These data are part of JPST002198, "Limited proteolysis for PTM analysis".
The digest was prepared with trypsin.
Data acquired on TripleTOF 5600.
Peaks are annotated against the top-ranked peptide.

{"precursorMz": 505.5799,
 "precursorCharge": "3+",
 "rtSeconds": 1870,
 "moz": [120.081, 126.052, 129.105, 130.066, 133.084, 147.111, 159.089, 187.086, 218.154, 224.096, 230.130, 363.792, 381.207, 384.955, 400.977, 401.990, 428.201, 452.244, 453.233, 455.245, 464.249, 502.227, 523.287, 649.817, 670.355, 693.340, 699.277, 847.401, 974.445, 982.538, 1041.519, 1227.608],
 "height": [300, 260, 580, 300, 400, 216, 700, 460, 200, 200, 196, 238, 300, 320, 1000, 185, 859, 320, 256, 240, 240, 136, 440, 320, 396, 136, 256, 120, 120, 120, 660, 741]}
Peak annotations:
m/z 147.11: y1+
m/z 218.15: y2+
m/z 381.21: y3+
m/z 452.24: y4+
m/z 523.29: y5+
m/z 670.36: y6+
m/z 464.25: y8++
m/z 1041.52: y9+
m/z 1227.61: y10+
m/z 649.82: y11++
m/z 693.34: y12++
m/z 455.25: y8-H2O++
m/z 699.28: b6-H2O+
m/z 974.45: b8-H2O+
m/z 120.08: imm F
m/z 159.09: imm W
Best candidate: ESAWNEKFAAYAK - 0.99
Modifications: none | Calculated mass: 1513.7201 Da | Intensity explained: 50% | Backbone bonds with an ion: 11 of 12 | Protein's organism: Escherichia coli | Precursor neutral mass: 1513.718 Da | Residues whose order the peaks leave open: E6-K7